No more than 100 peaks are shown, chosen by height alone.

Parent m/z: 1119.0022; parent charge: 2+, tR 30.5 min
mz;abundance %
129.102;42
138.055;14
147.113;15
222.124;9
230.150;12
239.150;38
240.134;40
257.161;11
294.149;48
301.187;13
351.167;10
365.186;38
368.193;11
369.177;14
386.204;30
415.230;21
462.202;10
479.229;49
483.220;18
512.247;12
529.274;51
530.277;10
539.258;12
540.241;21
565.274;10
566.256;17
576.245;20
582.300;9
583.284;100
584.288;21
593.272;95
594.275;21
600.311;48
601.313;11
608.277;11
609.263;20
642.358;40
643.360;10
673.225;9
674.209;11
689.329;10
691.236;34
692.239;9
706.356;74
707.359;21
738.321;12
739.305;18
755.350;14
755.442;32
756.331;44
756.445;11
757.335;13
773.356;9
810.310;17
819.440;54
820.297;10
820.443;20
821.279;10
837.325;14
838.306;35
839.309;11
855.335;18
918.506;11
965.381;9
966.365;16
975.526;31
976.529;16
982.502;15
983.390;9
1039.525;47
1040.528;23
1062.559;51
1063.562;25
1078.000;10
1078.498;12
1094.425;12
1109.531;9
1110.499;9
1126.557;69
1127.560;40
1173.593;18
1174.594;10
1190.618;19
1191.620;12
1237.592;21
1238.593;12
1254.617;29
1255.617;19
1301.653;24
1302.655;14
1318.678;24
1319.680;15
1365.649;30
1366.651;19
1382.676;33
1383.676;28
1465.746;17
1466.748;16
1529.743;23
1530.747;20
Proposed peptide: QKENGC(+47.98)FQQSGYLLNNAM(+15.99)K (confidence 90%)
Modifications: trioxidation on C6 and oxidation on M18; Theoretical neutral mass: 2235.9889 Da; Mass error: +0.4 ppm; Intensity explained: 76%; Bond coverage: 15 of 18; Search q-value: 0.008; Source protein: Pregnancy zone protein (Pzp, Q61838); Protein positions: 1087-1105; Order not shown by the fragments: Q1-K2, N4-C6
Peak assignments: 129.102 (y1-H2O+); 147.113 (y1+); 230.150 (y2-CH4SO+); 239.150 (b2-H2O+); 240.134 (b2-NH3+); 257.161 (b2+); 294.149 (y2+); 301.187 (y3-CH4SO+); 365.186 (y3+); 368.193 (b3-H2O+); 369.177 (b3-NH3+); 386.204 (b3+); 415.230 (y4-CH4SO+); 462.202 (y4-NH3+); 479.229 (y4+); 483.220 (b4-NH3+); 529.274 (y5-CH4SO+); 530.277 (y5-CH4SO+ isotope); 539.258 (b5-H2O+); 540.241 (b5-NH3+); 576.245 (y5-NH3+); 593.272 (y5+); 594.275 (y5+ isotope); 642.358 (y6-CH4SO+); 643.360 (y6-CH4SO+ isotope); 689.329 (y6-NH3+); 691.236 (b6-NH3+); 692.239 (b6-NH3+ isotope); 706.356 (y6+); 707.359 (y6+ isotope); 755.442 (y7-CH4SO+); 756.445 (y7-CH4SO+ isotope); 819.440 (y7+); 820.443 (y7+ isotope); 837.325 (b7-H2O+); 838.306 (b7-NH3+); 839.309 (b7-NH3+ isotope); 855.335 (b7+); 918.506 (y8-CH4SO+); 965.381 (b8-H2O+); 966.365 (b8-NH3+); 975.526 (y9-CH4SO+); 976.529 (y9-CH4SO+ isotope); 982.502 (y8+); 983.390 (b8+); 1039.525 (y9+); 1040.528 (y9+ isotope); 1062.559 (y10-CH4SO+); 1063.562 (y10-CH4SO+ isotope); 1094.425 (b9-NH3+); 1109.531 (y10-NH3+); 1126.557 (y10+); 1127.560 (y10+ isotope); 1190.618 (y11-CH4SO+); 1191.620 (y11-CH4SO+ isotope); 1237.592 (y11-NH3+); 1238.593 (y11-NH3+ isotope); 1254.617 (y11+); 1255.617 (y11+ isotope); 1318.678 (y12-CH4SO+); 1319.680 (y12-CH4SO+ isotope); 1365.649 (y12-NH3+); 1366.651 (y12-NH3+ isotope); 1382.676 (y12+); 1383.676 (y12+ isotope); 1465.746 (y13-CH4SO+); 1466.748 (y13-CH4SO+ isotope); 1529.743 (y13+); 1530.747 (y13+ isotope)

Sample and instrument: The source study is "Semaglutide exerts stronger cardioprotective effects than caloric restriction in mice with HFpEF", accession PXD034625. The specimen is from Mus musculus. Proteins from plasma digested with trypsin, peptides fractionated offline (Dionex Ultimate 3000), separated by Easy-nLC 1200 and measured on Orbitrap Exploris 480 or Q Exactive HF; DDA library runs, DIA for samples. Peptides were generated by digestion with trypsin. Fragmentation mode: HCD.